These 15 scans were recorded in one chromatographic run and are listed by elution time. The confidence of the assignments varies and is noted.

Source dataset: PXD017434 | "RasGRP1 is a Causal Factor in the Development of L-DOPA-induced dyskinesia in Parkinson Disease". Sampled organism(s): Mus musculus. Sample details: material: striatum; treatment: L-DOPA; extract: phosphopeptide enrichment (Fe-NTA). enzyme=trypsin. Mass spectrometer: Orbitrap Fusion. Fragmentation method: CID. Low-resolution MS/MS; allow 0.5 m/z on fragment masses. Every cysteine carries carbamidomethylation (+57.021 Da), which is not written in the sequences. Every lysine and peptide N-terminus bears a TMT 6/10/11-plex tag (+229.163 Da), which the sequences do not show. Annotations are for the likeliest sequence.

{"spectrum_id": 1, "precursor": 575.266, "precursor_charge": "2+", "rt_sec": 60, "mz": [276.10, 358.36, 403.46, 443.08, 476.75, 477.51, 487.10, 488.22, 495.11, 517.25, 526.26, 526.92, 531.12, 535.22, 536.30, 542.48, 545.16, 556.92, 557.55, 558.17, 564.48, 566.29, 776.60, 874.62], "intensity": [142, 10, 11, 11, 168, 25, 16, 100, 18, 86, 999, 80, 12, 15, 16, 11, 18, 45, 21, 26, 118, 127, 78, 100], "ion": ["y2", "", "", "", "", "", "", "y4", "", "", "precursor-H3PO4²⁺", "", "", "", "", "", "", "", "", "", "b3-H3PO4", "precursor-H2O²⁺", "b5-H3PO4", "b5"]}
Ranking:
1. QHS[+79.9663]PDTR, secure, 99%
Bonds covered: 2 of 6

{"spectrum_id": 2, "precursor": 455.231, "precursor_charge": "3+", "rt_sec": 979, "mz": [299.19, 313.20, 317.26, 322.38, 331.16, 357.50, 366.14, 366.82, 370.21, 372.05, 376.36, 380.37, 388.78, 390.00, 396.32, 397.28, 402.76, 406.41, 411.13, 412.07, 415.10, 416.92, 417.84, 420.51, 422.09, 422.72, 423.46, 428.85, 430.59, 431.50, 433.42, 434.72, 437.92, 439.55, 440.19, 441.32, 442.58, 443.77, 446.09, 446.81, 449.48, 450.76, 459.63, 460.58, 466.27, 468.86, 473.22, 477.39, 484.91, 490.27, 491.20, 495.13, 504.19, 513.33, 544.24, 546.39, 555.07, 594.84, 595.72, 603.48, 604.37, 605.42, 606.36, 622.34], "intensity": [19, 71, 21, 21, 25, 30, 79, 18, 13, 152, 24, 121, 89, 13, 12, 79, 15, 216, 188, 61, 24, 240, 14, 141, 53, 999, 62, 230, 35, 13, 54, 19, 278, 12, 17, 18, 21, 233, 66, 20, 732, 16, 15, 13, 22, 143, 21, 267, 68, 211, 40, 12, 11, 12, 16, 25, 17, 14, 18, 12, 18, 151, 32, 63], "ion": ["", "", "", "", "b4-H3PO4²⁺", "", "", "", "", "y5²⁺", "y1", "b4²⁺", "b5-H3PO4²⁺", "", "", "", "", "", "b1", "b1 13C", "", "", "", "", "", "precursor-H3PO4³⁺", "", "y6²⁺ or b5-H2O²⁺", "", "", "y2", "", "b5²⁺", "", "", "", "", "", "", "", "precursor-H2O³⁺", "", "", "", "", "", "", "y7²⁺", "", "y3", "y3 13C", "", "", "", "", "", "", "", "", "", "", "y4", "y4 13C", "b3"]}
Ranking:
1. T[+79.9663]PNHDGGK, secure, 99%
Bonds covered: 6 of 7

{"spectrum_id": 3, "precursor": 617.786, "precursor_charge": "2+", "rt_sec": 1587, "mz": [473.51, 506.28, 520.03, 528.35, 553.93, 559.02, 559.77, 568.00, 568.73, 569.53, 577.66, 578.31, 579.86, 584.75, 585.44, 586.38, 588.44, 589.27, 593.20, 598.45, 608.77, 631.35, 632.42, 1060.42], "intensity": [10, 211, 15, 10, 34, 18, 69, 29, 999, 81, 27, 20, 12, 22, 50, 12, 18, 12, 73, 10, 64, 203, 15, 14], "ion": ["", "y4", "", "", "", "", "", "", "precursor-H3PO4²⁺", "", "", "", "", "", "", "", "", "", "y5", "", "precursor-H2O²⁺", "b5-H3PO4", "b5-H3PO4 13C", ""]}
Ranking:
1. ASS[+79.9663]SSPYAR, outside chance, 25%
2. ASSS[+79.9663]SPYAR, outside chance, 25%
3. AS[+79.9663]SSSPYAR, outside chance, 25%
4. ASSSS[+79.9663]PYAR, outside chance, 15%

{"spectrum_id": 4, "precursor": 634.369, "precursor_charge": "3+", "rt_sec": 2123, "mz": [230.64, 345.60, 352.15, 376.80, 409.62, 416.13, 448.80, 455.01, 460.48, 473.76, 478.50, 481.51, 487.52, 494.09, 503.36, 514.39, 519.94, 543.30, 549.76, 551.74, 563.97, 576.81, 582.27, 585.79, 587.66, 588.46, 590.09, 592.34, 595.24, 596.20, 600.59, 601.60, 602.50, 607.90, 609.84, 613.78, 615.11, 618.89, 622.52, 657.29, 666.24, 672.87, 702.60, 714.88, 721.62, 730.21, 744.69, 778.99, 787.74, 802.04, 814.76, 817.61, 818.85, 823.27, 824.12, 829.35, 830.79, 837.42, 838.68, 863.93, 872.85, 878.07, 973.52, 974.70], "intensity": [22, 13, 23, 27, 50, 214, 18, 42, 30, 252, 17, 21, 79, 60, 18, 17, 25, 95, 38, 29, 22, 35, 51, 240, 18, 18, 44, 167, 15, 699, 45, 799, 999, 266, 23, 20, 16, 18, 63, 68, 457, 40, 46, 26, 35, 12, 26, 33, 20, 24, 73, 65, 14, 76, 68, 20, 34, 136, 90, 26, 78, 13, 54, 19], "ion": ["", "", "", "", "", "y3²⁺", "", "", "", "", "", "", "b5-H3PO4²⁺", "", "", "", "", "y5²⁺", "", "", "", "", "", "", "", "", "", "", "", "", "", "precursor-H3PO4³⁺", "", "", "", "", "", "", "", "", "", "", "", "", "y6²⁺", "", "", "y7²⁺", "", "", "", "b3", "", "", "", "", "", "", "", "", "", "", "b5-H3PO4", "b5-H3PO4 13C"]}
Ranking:
1. DDKSS[+79.9663]PKK, favoured, 70%
2. KDDKS[+79.9663]SPK, outside chance, 15%
3. DDKS[+79.9663]SPKK, outside chance, 5%

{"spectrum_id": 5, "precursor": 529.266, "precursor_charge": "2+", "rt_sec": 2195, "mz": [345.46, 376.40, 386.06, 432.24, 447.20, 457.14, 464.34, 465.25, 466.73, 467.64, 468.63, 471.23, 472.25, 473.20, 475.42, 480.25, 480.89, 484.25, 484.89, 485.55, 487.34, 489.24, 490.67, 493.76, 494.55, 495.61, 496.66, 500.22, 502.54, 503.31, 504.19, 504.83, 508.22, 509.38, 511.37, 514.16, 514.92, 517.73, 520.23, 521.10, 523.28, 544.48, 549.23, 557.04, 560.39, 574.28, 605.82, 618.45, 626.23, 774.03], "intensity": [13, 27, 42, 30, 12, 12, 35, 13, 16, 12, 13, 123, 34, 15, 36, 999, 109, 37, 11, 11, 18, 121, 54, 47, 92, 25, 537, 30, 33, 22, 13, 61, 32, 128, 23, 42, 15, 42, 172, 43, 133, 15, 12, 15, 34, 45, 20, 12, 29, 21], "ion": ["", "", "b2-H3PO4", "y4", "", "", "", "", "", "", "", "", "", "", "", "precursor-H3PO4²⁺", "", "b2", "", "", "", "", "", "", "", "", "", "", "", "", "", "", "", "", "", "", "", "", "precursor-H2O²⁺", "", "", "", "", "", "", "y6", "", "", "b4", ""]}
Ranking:
1. S[+79.9663]SAASLGR, uncertain, 50%
2. SS[+79.9663]AASLGR, uncertain, 45%

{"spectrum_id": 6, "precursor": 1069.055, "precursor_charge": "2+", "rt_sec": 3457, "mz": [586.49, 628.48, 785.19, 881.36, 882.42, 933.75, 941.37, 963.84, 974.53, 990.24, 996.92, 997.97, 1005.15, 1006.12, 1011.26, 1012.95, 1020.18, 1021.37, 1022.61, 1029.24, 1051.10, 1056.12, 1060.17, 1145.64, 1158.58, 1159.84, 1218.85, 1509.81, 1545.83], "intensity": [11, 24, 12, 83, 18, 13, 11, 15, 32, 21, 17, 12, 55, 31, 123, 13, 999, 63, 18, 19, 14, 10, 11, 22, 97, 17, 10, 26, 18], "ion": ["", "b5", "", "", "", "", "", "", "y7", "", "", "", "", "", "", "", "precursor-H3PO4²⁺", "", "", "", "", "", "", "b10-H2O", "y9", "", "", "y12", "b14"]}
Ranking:
1. AGGGRPSS[+79.9663]PSPSVVSEK, favoured, 65%
2. AGGGRPS[+79.9663]SPSPSVVSEK, outside chance, 15%
3. AGGGRPSSPS[+79.9663]PSVVSEK, outside chance, 10%

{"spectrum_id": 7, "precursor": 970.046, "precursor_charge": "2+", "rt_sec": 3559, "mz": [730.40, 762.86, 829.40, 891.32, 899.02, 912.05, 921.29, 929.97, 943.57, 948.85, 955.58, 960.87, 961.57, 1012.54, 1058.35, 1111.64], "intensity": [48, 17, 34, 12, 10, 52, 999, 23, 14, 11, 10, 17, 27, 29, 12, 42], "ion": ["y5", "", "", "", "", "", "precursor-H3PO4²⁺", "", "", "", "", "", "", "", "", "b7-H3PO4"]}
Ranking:
1. SPATVKS[+79.9663]PGEAK, uncertain, 45%
2. S[+79.9663]PATVKSPGEAK, outside chance, 10%

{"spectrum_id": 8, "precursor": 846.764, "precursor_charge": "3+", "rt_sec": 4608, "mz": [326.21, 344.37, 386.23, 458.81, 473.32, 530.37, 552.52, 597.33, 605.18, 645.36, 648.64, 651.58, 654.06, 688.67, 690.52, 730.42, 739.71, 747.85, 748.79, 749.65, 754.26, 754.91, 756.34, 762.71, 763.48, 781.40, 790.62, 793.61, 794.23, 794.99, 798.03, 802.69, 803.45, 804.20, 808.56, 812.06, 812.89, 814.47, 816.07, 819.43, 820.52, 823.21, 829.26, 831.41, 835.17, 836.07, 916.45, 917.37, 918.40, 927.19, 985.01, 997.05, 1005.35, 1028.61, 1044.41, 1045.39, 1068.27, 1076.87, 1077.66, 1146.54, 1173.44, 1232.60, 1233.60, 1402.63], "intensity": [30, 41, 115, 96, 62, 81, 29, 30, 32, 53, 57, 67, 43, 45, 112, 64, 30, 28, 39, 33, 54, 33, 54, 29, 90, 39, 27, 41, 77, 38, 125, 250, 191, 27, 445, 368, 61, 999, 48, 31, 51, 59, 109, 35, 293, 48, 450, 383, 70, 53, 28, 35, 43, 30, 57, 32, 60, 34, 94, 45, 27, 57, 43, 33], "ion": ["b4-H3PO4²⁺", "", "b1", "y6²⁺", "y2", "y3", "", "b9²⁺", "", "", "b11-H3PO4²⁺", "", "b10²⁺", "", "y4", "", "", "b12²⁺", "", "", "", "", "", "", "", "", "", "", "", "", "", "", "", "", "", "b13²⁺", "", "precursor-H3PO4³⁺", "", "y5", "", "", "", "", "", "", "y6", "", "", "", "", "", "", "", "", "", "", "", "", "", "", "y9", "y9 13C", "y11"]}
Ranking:
1. RPS[+79.9663]VTQGTGLSTQPECGPK, uncertain, 55%
2. RPSVTQGT[+79.9663]GLSTQPECGPK, outside chance, 35%
3. RPSVT[+79.9663]QGTGLSTQPECGPK, outside chance, 10%

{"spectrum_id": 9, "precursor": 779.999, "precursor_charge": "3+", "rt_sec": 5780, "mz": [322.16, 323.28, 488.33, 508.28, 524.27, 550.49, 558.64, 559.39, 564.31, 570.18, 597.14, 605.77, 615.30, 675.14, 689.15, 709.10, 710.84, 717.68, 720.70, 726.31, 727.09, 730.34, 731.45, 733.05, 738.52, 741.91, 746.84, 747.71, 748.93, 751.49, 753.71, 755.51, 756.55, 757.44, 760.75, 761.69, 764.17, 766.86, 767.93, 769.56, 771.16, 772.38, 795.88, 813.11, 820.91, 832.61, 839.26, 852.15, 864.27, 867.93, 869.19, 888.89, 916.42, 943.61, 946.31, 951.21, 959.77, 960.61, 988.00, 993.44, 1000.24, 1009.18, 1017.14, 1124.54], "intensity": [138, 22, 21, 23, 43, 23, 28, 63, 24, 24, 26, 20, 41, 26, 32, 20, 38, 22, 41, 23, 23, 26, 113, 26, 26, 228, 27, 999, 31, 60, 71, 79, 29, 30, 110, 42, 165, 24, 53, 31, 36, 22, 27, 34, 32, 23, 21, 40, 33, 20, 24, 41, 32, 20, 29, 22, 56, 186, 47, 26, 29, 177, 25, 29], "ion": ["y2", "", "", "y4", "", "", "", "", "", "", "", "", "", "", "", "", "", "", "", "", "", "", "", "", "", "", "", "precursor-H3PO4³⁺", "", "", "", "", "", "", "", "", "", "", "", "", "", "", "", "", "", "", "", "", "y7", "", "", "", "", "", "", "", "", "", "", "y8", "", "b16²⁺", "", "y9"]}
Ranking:
1. DGAESSRDS[+79.9663]MEINEADFR, uncertain, 45%
2. DGAESS[+79.9663]RDSMEINEADFR, outside chance, 30%
3. DGAES[+79.9663]SRDSMEINEADFR, outside chance, 20%

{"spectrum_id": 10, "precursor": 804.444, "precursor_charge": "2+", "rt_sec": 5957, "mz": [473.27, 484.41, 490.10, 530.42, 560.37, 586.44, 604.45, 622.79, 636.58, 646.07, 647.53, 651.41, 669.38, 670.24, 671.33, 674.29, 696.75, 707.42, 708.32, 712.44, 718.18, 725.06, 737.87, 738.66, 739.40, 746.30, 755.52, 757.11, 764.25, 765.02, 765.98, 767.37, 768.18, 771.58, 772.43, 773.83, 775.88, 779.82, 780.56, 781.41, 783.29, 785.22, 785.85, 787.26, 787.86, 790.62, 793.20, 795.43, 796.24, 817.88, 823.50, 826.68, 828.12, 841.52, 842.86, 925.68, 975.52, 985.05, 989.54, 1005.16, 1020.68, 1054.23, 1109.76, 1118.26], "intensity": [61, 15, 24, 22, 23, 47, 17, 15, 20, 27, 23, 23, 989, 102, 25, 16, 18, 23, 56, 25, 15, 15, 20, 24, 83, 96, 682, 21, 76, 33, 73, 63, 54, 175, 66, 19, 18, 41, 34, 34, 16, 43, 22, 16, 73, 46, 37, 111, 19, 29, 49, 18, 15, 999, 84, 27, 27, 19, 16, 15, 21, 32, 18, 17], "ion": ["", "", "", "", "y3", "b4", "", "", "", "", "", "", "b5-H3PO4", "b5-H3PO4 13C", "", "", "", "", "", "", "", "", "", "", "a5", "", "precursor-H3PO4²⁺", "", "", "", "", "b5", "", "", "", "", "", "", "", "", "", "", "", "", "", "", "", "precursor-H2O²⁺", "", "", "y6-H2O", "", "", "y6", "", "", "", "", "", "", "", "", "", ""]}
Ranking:
1. VGSLT[+79.9663]PPSSPK, probable, 90%
Bonds covered: 3 of 10

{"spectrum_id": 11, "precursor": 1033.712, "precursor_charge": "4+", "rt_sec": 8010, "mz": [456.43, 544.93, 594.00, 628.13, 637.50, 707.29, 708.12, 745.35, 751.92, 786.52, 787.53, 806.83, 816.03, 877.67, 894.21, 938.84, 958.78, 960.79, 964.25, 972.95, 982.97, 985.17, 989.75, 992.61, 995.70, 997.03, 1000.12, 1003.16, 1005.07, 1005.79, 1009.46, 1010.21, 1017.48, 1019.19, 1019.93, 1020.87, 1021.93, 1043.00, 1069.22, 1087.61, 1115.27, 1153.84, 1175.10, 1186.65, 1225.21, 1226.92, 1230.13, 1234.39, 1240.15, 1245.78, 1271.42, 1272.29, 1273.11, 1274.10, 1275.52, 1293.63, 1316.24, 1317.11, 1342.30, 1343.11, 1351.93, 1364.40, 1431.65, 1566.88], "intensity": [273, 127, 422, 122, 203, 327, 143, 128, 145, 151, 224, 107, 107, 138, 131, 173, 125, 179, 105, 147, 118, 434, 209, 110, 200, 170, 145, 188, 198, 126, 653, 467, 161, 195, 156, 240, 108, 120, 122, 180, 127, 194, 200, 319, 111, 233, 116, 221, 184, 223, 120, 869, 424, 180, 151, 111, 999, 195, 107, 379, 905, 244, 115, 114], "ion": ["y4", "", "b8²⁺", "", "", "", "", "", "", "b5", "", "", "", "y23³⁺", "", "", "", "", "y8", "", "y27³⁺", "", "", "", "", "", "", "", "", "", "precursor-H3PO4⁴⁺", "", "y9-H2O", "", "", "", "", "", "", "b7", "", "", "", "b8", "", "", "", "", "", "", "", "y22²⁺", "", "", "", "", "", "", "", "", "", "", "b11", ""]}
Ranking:
1. VVETQWDVSSAASPESPEECARPEEPAS[+79.9663]PEDPPSR, favoured, 75%
2. VVETQWDVSSAASPES[+79.9663]PEECARPEEPASPEDPPSR, outside chance, 5%
3. VVETQWDVSSAASPESPEECARPEEPASPEDPPS[+79.9663]R, outside chance, 5%

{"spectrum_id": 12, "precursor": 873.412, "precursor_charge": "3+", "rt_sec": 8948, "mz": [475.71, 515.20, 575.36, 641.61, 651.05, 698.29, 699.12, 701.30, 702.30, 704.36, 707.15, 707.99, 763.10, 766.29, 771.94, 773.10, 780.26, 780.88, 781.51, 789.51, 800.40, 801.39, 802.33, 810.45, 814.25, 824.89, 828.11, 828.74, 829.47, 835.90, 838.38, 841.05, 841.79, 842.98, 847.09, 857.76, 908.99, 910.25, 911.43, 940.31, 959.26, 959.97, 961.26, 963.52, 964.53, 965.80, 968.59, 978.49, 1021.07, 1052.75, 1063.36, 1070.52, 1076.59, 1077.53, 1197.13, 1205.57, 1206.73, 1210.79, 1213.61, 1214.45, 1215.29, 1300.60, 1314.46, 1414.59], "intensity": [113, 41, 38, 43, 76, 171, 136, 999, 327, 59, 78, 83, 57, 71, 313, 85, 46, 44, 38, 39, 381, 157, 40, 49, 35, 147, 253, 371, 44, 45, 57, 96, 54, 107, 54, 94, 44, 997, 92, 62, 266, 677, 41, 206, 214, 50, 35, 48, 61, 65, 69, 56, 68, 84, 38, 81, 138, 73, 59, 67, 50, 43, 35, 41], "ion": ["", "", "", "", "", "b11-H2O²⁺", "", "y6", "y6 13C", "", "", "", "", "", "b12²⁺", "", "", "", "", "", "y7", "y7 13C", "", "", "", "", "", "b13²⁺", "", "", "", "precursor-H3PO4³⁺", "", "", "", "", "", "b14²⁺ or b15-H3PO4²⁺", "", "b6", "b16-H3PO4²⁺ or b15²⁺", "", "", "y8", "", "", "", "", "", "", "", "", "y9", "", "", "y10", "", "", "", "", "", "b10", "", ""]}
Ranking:
1. QNS[+79.9663]ATESADSIEIYVPEAQTR, outside chance, 35%
2. QNSAT[+79.9663]ESADSIEIYVPEAQTR, outside chance, 25%
3. QNSATES[+79.9663]ADSIEIYVPEAQTR, outside chance, 20%

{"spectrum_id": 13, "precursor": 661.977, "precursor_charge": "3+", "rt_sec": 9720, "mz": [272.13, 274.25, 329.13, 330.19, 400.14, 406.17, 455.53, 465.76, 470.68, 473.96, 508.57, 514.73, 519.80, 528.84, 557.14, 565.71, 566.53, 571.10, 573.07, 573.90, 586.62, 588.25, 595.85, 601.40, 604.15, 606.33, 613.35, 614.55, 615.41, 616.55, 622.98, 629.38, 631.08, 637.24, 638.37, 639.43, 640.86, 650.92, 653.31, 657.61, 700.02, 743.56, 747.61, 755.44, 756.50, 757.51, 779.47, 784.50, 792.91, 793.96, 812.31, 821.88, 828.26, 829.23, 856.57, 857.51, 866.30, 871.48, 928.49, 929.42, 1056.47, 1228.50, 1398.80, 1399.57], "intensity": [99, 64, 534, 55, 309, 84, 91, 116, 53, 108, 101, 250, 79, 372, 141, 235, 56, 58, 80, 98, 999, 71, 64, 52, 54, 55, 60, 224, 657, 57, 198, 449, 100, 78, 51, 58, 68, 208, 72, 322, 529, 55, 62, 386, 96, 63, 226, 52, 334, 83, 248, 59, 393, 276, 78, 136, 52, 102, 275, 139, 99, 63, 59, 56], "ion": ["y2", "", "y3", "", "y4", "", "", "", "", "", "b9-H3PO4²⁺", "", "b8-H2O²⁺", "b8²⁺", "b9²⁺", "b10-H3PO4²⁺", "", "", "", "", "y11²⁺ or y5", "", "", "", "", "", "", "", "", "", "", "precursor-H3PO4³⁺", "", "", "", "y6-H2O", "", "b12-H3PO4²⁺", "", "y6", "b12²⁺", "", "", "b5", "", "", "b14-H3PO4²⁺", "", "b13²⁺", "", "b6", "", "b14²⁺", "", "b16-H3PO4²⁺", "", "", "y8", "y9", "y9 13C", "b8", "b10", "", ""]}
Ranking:
1. SAT[+79.9663]GEGPFGDVAWAGPR, favoured, 70%
2. S[+79.9663]ATGEGPFGDVAWAGPR, outside chance, 30%

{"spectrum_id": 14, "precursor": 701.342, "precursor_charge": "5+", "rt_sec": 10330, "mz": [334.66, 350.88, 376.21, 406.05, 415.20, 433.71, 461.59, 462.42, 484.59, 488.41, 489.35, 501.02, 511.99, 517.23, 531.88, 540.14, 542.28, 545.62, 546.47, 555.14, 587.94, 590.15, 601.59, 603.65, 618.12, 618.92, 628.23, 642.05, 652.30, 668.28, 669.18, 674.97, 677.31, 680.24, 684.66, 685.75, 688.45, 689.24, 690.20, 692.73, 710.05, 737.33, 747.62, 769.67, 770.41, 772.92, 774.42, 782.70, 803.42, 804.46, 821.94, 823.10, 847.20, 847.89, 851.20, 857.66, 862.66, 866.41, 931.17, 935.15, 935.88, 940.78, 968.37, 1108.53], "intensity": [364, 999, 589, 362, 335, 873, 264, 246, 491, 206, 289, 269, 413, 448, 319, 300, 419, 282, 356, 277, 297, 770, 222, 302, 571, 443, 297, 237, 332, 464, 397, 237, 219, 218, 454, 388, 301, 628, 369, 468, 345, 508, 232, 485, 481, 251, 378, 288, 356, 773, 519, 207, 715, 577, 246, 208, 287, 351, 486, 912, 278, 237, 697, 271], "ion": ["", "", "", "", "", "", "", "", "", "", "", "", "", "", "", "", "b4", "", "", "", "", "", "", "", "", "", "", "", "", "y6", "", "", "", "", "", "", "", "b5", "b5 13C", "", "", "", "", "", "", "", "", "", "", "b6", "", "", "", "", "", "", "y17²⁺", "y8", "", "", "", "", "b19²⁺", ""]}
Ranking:
1. SPGAFDMSGVGGSLAESVGS[+79.9663]PPPAATPTPTPPTR, uncertain, 55%
2. SPGAFDMSGVGGSLAES[+79.9663]VGSPPPAATPTPTPPTR, outside chance, 20%
3. SPGAFDMSGVGGS[+79.9663]LAESVGSPPPAATPTPTPPTR, outside chance, 10%

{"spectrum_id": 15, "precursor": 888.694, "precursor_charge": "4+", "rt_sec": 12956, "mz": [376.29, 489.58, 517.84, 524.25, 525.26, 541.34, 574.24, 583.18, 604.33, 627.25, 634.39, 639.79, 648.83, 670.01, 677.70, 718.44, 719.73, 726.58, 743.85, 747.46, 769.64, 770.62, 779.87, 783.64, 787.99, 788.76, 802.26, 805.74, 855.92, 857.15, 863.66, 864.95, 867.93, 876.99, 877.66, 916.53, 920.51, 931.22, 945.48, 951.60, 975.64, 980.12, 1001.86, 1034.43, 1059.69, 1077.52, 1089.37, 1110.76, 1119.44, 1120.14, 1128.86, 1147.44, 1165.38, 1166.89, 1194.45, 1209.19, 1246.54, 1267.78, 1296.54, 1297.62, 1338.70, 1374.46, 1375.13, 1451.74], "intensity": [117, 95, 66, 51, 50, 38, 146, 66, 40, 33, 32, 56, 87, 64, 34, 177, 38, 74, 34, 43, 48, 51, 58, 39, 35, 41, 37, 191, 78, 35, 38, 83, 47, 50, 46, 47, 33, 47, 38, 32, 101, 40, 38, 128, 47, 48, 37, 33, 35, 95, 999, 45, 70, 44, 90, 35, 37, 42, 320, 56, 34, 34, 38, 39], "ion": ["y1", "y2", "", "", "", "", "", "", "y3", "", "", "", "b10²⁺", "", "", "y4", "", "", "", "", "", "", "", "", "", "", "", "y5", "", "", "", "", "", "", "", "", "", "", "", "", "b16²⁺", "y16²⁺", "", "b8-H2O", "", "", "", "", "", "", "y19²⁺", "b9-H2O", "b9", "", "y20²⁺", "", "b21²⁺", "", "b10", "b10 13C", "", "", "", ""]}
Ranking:
1. SY[+79.9663]SSSSGSLMPSLENLDLSQVAAISNDLK, favoured, 65%
2. SYSSSS[+79.9663]GSLMPSLENLDLSQVAAISNDLK, outside chance, 5%
3. SYSSS[+79.9663]SGSLMPSLENLDLSQVAAISNDLK, outside chance, 5%